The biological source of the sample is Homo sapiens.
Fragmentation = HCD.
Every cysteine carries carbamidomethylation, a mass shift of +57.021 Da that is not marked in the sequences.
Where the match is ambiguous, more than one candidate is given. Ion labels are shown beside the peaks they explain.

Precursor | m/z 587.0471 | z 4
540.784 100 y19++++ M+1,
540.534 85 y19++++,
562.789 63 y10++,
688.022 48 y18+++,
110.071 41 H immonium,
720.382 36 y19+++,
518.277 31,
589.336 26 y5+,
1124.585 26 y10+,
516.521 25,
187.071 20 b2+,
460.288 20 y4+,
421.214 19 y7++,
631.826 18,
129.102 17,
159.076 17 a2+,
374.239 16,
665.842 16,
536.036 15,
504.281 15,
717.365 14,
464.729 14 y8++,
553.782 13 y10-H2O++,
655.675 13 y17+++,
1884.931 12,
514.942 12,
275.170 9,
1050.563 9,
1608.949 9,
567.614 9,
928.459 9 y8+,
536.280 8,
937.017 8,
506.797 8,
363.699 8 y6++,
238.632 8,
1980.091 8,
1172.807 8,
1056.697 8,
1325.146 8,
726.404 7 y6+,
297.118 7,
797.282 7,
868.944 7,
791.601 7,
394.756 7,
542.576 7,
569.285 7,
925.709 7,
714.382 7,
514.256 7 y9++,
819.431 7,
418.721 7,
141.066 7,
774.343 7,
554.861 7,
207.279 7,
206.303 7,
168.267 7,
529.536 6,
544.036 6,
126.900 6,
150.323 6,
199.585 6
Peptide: ADPPKTHVTHHPVSDHEATLR
ID confidence: 0.99
PTMs: none
Chemical formula: C101H157N33O32
Monoisotopic mass: 2344.1672 Da
Share of listed intensity explained: 56%